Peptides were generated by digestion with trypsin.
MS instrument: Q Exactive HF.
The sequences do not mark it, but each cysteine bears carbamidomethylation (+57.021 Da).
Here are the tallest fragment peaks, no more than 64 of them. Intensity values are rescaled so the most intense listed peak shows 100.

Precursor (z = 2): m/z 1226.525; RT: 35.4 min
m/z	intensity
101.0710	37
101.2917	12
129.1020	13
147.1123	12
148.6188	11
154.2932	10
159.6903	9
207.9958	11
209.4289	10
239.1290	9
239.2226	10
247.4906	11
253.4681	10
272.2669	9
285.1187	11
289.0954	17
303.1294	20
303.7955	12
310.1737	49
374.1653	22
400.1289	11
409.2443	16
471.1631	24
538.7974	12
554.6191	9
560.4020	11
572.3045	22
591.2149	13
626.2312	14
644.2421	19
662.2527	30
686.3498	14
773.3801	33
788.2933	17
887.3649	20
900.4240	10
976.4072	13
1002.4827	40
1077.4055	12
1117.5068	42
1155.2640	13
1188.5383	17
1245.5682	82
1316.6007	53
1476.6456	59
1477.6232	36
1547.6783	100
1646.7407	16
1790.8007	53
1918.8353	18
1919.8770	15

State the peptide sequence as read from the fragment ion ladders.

Charge 2+ and m/z 1226.525 put the neutral mass of the precursor at 2451.035 Da.

The y ions, taken from the C-terminus, build up from water plus a proton (19.018):
y1 147.1123: +128.0945 = K
y2 310.1737: +163.0614 = Y
y3 409.2443: +99.0706 = V
y4 572.3045: +163.0602 = Y
y5 686.3498: +114.0453 = N
y6 773.3801: +87.0303 = S
y8 1002.4827: +229.1026 = a gap that may be Q + T (this step gives no order)
y9 1117.5068: +115.0241 = D
y10 1188.5383: +71.0315 = A
y11 1245.5682: +57.0299 = G
y12 1316.6007: +71.0325 = A
y13 1476.6456: +160.0449 = C(+57.02)
y14 1547.6783: +71.0327 = A
y15 1646.7407: +99.0624 = V
y17 1790.8007: +144.0600 = a gap that may be G + S (this step gives no order)
Gap between the last y ion and the whole peptide (MH+): 661.24 = residues not identified by this step

Beginning at a proton (1.007), read the b ions from the N-terminus:
b 303.1294: +302.1221 = residues not identified by this step
b 374.1653: +71.0359 = A
b 591.2149: +217.0496 = a gap that may be C(+57.02) + G (this step gives no order)
b 662.2527: +71.0378 = A
b 976.4072: +314.1545 = a gap that may be K + W, or Q + W (this step gives no order)

Partial sequence: {302.1221}A{217.0496}A{144.0600}VACAGAD{229.1026}SNYVYK.

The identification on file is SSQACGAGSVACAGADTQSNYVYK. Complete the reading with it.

The gap of 302.1221 is SSQ, calculated 302.123.
The gap of 217.0496 is C[Carbamidomethyl]G, calculated 217.052.
The gap of 144.0600 is GS, calculated 144.053.
The gap of 229.1026 is TQ, calculated 229.106.
Total: 2451.043 Da calculated, 2451.035 Da from the precursor.

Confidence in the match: 0.99
Assignments:
y1: 147.1123
y2: 310.1737
y3: 409.2443
y4: 572.3045
y5: 686.3498
y6: 773.3801
y8: 1002.4827
y9: 1117.5068
y10: 1188.5383
y11: 1245.5682
y12: 1316.6007
y13: 1476.6456
y14: 1547.6783
y15: 1646.7407
y17: 1790.8007
y19: 1918.8353
b3: 303.1294
b4: 374.1653
b6: 591.2149
b7: 662.2527
b11: 976.4072
y1-H2O: 129.1020
b3-H2O: 285.1187
b7-H2O: 644.2421
b9-H2O: 788.2933
b10-H2O: 887.3649
int(ACG): 289.0954
Imm-Q: 101.0710